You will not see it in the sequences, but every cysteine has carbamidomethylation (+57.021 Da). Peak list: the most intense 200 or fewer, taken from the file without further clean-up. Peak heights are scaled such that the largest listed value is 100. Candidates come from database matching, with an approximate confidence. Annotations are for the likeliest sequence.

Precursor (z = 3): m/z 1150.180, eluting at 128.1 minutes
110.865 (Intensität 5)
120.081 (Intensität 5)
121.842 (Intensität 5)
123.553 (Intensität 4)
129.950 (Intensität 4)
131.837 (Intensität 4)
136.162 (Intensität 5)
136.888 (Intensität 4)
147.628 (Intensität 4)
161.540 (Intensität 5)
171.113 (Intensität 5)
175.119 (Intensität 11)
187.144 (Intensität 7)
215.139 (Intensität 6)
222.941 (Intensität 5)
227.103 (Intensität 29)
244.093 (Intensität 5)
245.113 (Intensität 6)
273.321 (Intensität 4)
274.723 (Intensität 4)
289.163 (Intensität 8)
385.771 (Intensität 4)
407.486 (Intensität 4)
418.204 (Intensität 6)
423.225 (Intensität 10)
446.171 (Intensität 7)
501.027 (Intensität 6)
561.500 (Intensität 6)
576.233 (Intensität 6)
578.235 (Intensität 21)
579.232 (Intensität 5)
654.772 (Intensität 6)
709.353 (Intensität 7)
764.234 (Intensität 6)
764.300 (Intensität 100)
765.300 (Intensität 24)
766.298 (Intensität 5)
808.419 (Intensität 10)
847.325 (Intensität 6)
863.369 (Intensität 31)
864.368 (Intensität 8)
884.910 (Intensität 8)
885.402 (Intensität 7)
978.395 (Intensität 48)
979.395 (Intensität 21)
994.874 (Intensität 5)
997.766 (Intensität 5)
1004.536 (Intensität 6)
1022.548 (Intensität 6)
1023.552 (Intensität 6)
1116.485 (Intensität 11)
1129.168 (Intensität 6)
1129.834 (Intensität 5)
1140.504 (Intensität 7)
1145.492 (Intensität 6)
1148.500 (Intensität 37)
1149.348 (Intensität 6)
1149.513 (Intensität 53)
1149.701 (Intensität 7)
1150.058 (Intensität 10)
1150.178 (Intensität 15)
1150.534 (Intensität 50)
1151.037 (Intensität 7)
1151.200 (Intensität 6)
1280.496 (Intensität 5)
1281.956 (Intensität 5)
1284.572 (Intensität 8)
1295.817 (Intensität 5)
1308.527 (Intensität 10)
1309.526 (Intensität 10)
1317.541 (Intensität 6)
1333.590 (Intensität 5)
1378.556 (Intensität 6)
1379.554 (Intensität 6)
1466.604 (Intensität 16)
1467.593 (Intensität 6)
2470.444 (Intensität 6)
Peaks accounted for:
internal GL: 171.113
y1: 175.119
a2: 187.144
b2: 215.139
internal PE: 227.103
internal NE: 244.093
y2: 289.163
y3: 418.204
b4-H2O: 423.225
internal CGLD: 446.171
y4: 578.235
y11++: 654.772
y6: 764.300
y6 M+1: 765.300
y6 M+2: 766.298
y7: 863.369
y7 M+1: 864.368
y8: 978.395
y8 M+1: 979.395
b10-H2O: 1004.536
b10: 1022.548
b10 M+1: 1023.552
y10: 1148.500
y10 M+1: 1149.513
p+++: 1150.178
y11: 1308.527
y11 M+1: 1309.526
y13: 1466.604
Candidate sequences: {"TLPEPVGTQVSMEEIQNESACGLDVGECENR": "90%"}
Modified residues: only the fixed ones; Share of listed intensity explained: 61%; Cleavages seen: 12 of 30; Protein: Cip1-interacting zinc finger protein (CIZ1, Q9ULV3); Residues: 504-534; Organism: Homo sapiens; Observed mass: 3447.518 Da

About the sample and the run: The sample was sourced from Homo sapiens. Sample details: strain: K562; material: nuclear fraction; extract: total protein; method: nanoLC-MS/MS Q Exactive Plus, data-dependent. Proteins were digested with trypsin. Ion dissociation was performed by HCD.